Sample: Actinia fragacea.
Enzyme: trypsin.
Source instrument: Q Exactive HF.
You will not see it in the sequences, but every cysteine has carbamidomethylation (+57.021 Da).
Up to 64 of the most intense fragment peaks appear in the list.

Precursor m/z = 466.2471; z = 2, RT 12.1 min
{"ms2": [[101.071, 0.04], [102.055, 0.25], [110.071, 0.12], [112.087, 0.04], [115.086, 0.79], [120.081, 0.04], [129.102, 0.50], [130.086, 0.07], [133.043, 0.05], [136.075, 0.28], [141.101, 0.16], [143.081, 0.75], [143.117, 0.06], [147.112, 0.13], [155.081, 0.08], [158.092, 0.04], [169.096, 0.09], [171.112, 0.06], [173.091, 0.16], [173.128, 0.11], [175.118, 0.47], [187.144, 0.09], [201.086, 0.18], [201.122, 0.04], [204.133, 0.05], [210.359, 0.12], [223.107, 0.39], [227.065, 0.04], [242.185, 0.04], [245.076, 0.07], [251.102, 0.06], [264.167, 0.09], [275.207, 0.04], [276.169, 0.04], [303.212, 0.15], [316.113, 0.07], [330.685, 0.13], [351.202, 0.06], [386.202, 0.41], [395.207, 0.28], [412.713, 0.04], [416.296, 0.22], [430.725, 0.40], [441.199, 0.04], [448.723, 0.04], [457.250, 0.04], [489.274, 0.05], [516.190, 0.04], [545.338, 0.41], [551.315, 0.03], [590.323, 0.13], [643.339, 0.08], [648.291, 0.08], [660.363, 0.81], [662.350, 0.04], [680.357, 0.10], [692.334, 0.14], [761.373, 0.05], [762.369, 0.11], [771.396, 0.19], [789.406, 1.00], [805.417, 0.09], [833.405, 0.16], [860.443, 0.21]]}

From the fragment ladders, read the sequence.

Precursor m/z 466.2471, charge 2+, neutral mass 930.480 Da.

The y-ion series, read from the C-terminus, with a start of 19.018 (water plus a proton):
y1 175.118: +156.100 = R
y2 303.212: +128.094 = K
y3 416.296: +113.084 = L/I
y4 545.338: +129.042 = E
y5 660.363: +115.025 = D
y6 789.406: +129.043 = E
y7 860.443: +71.037 = A
From the final y ion to the full peptide (MH+): 71.04 = A

The b series is read from the N-terminus and starts from a proton (1.007):
b2 143.081: +142.074 = tentatively A + A
b 516.190: +373.109 = a gap, not read here
From: last b ion; to: whole peptide (MH+ - H2O); difference: 397.29 = a gap, not read here

Result: AAEDELKR, 930.477 Da (calculated). The ladders do not distinguish L from I.

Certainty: firm
Annotation: immonium E 102.055, immonium R-NH3 112.087, a2 115.086, b2 143.081, y1-NH3 158.092, internal AE-CO 173.091, y1 175.118, internal AE 201.086, internal ED-H2O 227.065, internal LK 242.185, internal ED 245.076, y4-H2O++ 264.167, y2 303.212, internal AED 316.113, y5++ 330.685, y6-H2O++ 386.202, y6++ 395.207, y3 416.296, y7++ 430.725, b5 516.190, y4 545.338, y5-NH3 643.339, y5 660.363, y6-H2O 771.396, y6 789.406, y7 860.443